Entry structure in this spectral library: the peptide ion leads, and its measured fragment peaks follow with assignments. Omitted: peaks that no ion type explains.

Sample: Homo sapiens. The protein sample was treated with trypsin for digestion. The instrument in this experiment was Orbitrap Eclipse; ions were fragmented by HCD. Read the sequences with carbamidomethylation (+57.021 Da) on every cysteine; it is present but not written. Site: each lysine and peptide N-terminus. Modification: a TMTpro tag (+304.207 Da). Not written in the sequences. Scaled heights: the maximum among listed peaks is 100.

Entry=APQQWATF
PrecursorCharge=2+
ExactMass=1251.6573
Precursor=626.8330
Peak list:
• 120.080 : 10 [immonium F]
• 159.091 : 71 [immonium W]
• 166.086 : 12 [y1]
• 173.091 : 7 [int(AT)]
• 226.118 : 13 [int(PQ)]
• 230.128 : 3 [int(WA-CO)]
• 249.123 : 6 [y2-H2O]
• 258.123 : 4 [int(WA)]
• 267.133 : 17 [y2]
• 305.213 : 4 [intact tag]
• 320.159 : 8 [y3-H2O]
• 348.256 : 9 [a1]
• 354.176 : 11 [int(PQQ)]
• 359.170 : 3 [int(WAT)]
• 376.250 : 100 [b1]
• 473.303 : 4 [b2]
• 573.366 : 5 [a3]
• 601.361 : 36 [b3]
• 701.424 : 7 [a4]
• 729.419 : 54 [b4]
Confidence: firm, 99%

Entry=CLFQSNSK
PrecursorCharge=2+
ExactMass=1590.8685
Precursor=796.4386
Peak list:
• 305.214 : 84 [intact tag]
• 437.250 : 38 [a1]
• 451.320 : 100 [y1]
• 465.245 : 95 [b1]
• 538.352 : 18 [y2]
• 550.333 : 22 [a2]
• 578.329 : 64 [b2]
• 652.395 : 18 [y3]
• 725.397 : 39 [b3]
• 739.427 : 32 [y4]
• 853.455 : 50 [b4]
• 940.488 : 18 [b5]
• 1014.547 : 22 [y6]
• 1054.530 : 22 [b6]
Confidence: firm, 99%

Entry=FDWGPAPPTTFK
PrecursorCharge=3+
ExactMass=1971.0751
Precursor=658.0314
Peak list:
• 120.080 : 7 [immonium F]
• 171.112 : 8 [int(PT-CO)]
• 195.112 : 4 [int(PP)]
• 199.106 : 7 [int(PT)]
• 296.159 : 6 [int(PPT)]
• 299.696 : 5 [y2 2+]
• 305.213 : 11 [intact tag]
• 449.270 : 20 [y5 2+]
• 451.318 : 47 [y1]
• 452.281 : 15 [b1]
• 488.791 : 7 [y6-H2O 2+]
• 497.796 : 100 [y6 2+]
• 567.307 : 48 [b2]
• 598.386 : 35 [y2]
• 699.433 : 30 [y3]
• 725.391 : 9 [a3]
• 753.386 : 18 [b3]
• 792.398 : 5 [b4-H2O]
• 800.481 : 20 [y4]
• 810.407 : 83 [b4]
• 897.533 : 31 [y5]
• 907.460 : 12 [b5]
• 950.502 : 29 [a6]
• 978.497 : 41 [b6]
• 994.585 : 16 [y6]
Confidence: firm, 99%